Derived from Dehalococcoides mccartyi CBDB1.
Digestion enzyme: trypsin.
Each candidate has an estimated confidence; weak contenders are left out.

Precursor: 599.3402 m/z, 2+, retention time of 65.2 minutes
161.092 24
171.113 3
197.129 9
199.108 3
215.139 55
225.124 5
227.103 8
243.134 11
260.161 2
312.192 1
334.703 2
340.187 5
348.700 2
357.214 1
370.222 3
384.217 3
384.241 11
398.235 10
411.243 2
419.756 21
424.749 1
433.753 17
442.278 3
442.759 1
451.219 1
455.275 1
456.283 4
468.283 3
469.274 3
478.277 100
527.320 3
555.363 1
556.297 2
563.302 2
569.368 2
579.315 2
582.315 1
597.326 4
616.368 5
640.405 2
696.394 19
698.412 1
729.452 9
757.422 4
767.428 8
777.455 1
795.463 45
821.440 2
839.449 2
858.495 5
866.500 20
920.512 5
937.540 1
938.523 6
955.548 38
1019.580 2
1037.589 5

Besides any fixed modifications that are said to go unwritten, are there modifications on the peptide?
No modification to report.

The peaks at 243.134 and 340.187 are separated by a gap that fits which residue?
The peaks are 97.053 apart, matching proline (P) with residue mass 97.053.

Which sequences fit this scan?
EIPEIKEVVAA 99%

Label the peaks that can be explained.
161.092 y2, 260.161 y3, 616.368 y6, 729.452 y7, 858.495 y8, 955.548 y9, 478.277 y9++, 243.134 b2, 340.187 b3, 582.315 b5, 839.449 b7, 938.523 b8, 1037.589 b9, 937.540 y9-H2O, 469.274 y9-H2O++, 225.124 b2-H2O, 451.219 b4-H2O, 821.440 b7-H2O, 920.512 b8-H2O, 1019.580 b9-H2O, 215.139 a2, 312.192 a3, 171.113 internal-VA, 199.108 internal-PE-CO, 227.103 internal-PE, 357.214 internal-KEV, 456.283 internal-KEVV, 468.283 internal-PEIK, 597.326 internal-PEIKE, 696.394 internal-PEIKEV

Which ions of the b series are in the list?
b2, b3, b5, b7, b8 and b9.